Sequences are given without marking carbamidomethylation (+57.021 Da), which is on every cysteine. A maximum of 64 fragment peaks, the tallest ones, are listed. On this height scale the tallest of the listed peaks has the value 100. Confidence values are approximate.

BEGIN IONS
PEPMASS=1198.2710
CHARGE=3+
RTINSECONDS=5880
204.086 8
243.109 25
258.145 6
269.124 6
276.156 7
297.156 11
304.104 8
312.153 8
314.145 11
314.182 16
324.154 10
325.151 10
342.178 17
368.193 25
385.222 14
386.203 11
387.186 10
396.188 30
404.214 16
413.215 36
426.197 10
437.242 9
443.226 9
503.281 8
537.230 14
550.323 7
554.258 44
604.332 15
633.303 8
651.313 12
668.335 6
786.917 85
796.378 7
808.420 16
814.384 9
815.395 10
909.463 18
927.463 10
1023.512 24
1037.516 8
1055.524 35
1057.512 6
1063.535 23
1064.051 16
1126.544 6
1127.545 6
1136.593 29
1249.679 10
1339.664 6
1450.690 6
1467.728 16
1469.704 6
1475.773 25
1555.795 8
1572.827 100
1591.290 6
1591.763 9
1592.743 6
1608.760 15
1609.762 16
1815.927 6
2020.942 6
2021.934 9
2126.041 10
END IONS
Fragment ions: [(276.16, "y2"), (404.21, "y3"), (503.28, "y4"), (604.33, "y5"), (808.42, "y7"), (909.46, "y8"), (1023.51, "y9"), (1136.59, "y10"), (1249.68, "y11"), (1475.77, "y13"), (1572.83, "y14"), (786.92, "y14²⁺"), (243.11, "b3"), (342.18, "b4"), (413.22, "b5"), (668.34, "b8"), (1339.66, "b13"), (1467.73, "b14"), (258.15, "y2-H2O"), (386.20, "y3-H2O"), (387.19, "y3-NH3"), (1555.80, "y14-NH3"), (325.15, "b4-NH3"), (396.19, "b5-NH3"), (651.31, "b8-NH3"), (1450.69, "b14-NH3"), (314.18, "a4"), (385.22, "a5"), (312.15, "internal PVD"), (324.15, "internal PPE"), (426.20, "internal PVDN"), (437.24, "internal PPEI"), (550.32, "internal PPEIL"), (554.26, "internal PVDNQ")]
Peptide: AGNVAPGTFTFYLQPVDNQPPEILNTGFTVQEK
Posterior probability: 99%
Other contenders: none in contention
PTMs: none | Elemental formula: C164H246N40O51 | Cleavages seen: 17 of 32 | Measured neutral mass: 3591.791 Da | Stretches of unproven order: A1-N3, P6-T8, F9-L13, P15-Q19, P21-E22, G27-F28, E32-K33

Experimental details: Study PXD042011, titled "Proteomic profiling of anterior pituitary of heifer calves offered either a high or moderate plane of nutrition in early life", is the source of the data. Sample source (organism): Bos taurus. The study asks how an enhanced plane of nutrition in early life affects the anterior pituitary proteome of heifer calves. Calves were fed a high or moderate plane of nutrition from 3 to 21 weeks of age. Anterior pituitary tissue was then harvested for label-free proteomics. Recorded for this sample: material: anterior pituitary; time: 21 weeks of age. Digested with trypsin. Fragment spectra were generated by HCD and measured on Q Exactive HF.